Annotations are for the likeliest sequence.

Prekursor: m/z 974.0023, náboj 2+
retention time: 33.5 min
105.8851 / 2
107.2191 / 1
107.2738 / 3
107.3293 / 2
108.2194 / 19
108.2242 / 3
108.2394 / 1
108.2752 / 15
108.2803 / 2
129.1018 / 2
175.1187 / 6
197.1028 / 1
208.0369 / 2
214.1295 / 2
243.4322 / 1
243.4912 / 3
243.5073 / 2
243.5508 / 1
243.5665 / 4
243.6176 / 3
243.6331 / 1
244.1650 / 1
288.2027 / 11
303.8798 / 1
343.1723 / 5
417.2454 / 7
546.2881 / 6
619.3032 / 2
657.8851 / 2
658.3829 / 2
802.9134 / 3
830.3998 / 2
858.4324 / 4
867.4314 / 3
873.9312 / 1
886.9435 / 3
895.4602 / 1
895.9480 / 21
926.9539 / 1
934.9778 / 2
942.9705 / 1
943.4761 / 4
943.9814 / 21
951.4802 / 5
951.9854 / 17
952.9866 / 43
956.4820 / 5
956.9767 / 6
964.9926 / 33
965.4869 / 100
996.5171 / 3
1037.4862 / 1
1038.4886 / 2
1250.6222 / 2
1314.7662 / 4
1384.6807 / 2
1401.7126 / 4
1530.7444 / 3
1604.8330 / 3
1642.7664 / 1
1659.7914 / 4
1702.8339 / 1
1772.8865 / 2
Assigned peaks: 175.1187 y1; 288.2027 y2; 417.2454 y3; 546.2881 y4; 951.4802 y7; 1250.6222 y10; 1604.8330 y13; 802.9134 y13++; 867.4314 y14++; 214.1295 b2; 343.1723 b3; 996.5171 b9; 1401.7126 b12; 1530.7444 b13; 1659.7914 b14; 830.3998 b14++; 1772.8865 b15; 886.9435 b15++; 858.4324 y14-H2O++; 197.1028 b2-NH3; 1384.6807 b12-NH3; 1642.7664 b14-NH3; 964.9926 prec-H2O++; 965.4869 prec-NH3++
What it could be:
1. GREPTRVAELYEEELR: 99%
Elemental formula: C83H135N25O29
Calculated monoisotopic mass: 1945.9858 Da
Share of listed intensity explained: 51%
Backbone bonds with an ion: 8 of 15
Taxon: Homo sapiens

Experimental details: Species sampled: Homo sapiens. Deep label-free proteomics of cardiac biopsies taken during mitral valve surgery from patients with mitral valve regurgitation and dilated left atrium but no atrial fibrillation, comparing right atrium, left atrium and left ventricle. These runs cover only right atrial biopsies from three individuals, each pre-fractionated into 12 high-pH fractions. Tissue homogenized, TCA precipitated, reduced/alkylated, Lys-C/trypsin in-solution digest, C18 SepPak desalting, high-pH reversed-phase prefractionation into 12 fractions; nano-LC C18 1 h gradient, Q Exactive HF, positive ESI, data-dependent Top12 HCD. The sample: material: right atrium biopsy; clinical group: mitral valve regurgitation; fraction: 7. Digest: trypsin. Precursors were fragmented using HCD.